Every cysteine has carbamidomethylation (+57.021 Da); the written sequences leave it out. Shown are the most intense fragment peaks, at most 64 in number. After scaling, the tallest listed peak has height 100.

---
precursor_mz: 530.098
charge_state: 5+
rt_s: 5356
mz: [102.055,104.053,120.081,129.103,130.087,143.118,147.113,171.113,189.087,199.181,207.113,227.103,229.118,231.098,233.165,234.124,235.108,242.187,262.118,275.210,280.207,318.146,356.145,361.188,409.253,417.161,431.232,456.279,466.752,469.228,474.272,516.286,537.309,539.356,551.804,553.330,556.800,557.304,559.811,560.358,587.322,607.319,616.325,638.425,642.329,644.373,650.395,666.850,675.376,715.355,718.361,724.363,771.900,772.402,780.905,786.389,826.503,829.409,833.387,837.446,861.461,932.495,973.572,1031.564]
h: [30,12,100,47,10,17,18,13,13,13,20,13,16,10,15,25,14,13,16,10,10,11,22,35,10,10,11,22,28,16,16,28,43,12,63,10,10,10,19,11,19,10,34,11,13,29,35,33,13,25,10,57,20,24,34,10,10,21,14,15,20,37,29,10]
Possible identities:
#1 IKLPSVTSFILDTEAVAWDREKK - 99%
PTMs: none
Formula: C121H196N30O36
Intensity explained: 64%
Organism: Homo sapiens
Residues whose order the peaks leave open: I1-K2, L3-S5, T7-S8, D19-E21
Fragment annotation: [(147.113, "y1"), (275.210, "y2"), (675.376, "y5"), (861.461, "y6"), (431.232, "y6^2"), (932.495, "y7"), (466.752, "y7^2"), (1031.564, "y8"), (516.286, "y8^2"), (551.804, "y9^2"), (616.325, "y10^2"), (666.850, "y11^2"), (724.363, "y12^2"), (780.905, "y13^2"), (837.446, "y14^2"), (242.187, "b2"), (539.356, "b5"), (638.425, "b6"), (826.503, "b8"), (973.572, "b9"), (129.103, "y1-H2O"), (130.087, "y1-NH3"), (607.319, "y10-H2O^2"), (715.355, "y12-H2O^2"), (771.900, "y13-H2O^2"), (143.118, "int. AV-CO"), (171.113, "int. AV"), (189.087, "int. TS"), (207.113, "int. SF-CO"), (229.118, "int. LD"), (231.098, "int. TE"), (235.108, "int. SF"), (417.161, "int. DTEA"), (102.055, "Imm-E"), (120.081, "Imm-F"), (772.402, "y13-H2O^2+i")]

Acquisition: organism=Homo sapiens. Recorded for this sample: extract: whole proteome; method: triplex SILAC (light/medium/heavy), basic reversed-phase fractionation, Q Exactive; silac mix: light DMSO, medium lenalidomide 1 uM, heavy lenalidomide 10 uM; fraction: 06. Protein digestion was performed with trypsin. Fragmentation used: HCD.